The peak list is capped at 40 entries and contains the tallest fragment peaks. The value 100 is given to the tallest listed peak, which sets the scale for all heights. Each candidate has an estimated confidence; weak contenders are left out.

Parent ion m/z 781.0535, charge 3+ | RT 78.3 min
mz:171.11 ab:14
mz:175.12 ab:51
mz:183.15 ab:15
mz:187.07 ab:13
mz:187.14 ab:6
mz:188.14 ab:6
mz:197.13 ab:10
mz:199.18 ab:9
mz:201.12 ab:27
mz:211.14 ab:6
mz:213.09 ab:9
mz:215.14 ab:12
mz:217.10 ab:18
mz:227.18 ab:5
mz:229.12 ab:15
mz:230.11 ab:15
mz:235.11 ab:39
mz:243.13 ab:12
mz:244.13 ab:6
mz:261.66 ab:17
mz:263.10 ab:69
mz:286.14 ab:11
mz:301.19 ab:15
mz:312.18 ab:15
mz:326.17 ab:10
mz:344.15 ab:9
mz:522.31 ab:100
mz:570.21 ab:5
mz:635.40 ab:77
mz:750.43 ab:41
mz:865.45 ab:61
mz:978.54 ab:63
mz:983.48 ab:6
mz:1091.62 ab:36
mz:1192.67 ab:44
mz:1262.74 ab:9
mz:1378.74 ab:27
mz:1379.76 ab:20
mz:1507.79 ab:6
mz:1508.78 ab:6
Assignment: FDLGEGNTEWTLLDDLPIHR - 0.99
Mods: none
Error: +0.0 ppm
Matched intensity: 88%
Precursor neutral mass: 2340.139 Da
Residues the ladder does not order: F1-D2, G4-T8, P17-I18
Peak annotations: y4 (522.31) | y5 (635.40) | b2 (263.10) | y8 (978.54) | y7 (865.45) | y1 (175.12) | y10 (1192.67) | y6 (750.43) | a2 (235.11) | y9 (1091.62) | y11 (1378.74) | int DL-CO (201.12) | y4^2+ (261.66) | y2 (312.18) | int LP-CO (183.15) | int DL (229.12) | int LG (171.11) | int GE (187.07) | int TL (215.14) | int DLG (286.14) | int TL-H2O (197.13) | int DLP (326.17) | int LL-CO (199.18) | int LDD (344.15) | int TL-CO (187.14) | y12 13C (1508.78) | y12 (1507.79) | y17^2+ (983.48) | int LP (211.14) | int LL (227.18)

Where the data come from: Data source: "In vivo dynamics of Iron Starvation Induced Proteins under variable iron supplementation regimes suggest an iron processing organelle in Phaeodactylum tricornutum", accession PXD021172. Taxon: Phaeodactylum tricornutum. Recorded for this sample: material: cells. The protein sample was treated with trypsin for digestion. The peptides were measured on Q Exactive Plus.